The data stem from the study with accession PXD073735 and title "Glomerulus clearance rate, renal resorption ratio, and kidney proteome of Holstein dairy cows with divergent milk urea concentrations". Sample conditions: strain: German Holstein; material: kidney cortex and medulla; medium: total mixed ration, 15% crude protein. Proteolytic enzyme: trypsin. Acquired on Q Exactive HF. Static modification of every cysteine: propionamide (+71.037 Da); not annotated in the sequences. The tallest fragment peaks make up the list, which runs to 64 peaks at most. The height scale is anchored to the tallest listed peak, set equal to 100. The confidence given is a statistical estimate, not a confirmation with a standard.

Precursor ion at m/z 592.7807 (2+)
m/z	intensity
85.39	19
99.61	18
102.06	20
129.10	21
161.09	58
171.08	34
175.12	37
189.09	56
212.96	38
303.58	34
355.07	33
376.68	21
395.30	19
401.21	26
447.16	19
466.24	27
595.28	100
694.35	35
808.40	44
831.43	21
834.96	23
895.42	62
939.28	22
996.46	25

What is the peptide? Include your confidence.
TSTSNVEQYR (0.99)

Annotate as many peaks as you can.
y(4) 595.28, y(7) 895.42, a(2) 161.09, b(2) 189.09, y(6) 808.40, y(1) 175.12, y(5) 694.35, b(2)-H2O 171.08, y(3) 466.24, y(8) 996.46, imm. E 102.06

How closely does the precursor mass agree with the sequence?
Error in ppm: -0.1 (calculated m/z 592.7807).

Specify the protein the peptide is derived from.
Nucleoprotein TPR (TPR, A0AAA9T4R9), residues 1031 to 1040.

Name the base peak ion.
m/z 595.28 is identified as y(4), representing the last 4 residues (EQYR), charge 1+.

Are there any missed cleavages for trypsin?
None.